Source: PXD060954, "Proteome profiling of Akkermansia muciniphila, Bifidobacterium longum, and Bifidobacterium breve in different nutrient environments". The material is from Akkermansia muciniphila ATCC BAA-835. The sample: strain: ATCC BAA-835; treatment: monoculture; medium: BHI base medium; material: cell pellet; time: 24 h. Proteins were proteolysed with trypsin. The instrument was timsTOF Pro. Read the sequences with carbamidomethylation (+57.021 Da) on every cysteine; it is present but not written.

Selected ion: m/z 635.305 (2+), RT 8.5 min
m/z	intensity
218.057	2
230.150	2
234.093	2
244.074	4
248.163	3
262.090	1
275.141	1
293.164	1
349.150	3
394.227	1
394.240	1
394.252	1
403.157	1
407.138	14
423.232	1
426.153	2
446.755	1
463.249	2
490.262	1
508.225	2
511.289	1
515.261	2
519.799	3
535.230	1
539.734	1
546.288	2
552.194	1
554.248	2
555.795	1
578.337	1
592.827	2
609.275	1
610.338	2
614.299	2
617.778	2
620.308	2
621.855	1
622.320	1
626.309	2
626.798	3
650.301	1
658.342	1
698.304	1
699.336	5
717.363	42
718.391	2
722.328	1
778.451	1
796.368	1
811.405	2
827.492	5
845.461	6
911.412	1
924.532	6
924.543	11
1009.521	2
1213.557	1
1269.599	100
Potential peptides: {"CTYKPPYQGR": "90%"}
Modifications: only the fixed ones
Chemical formula: C56H84N16O16S
Calculated mass: 1268.5972 Da
Explained intensity: 69%
Bond coverage: 4 of 9
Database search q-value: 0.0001
Order not shown by the fragments: C1-T2, P6-R10
Annotation: 234.093 = a2 | 244.074 = b2-H2O | 262.090 = b2 | 349.150 = int YQG | 407.138 = b3-H2O | 423.232 = y7^2 | 490.262 = int TYKP | 535.230 = b4-H2O | 539.734 = b9-NH3^2 | 546.288 = y9-H2O^2 | 620.308 = y5 | 626.309 = p-H2O^2 | 626.798 = p-NH3^2 | 650.301 = b5 | 717.363 = y6 | 845.461 = y7 | 1269.599 = p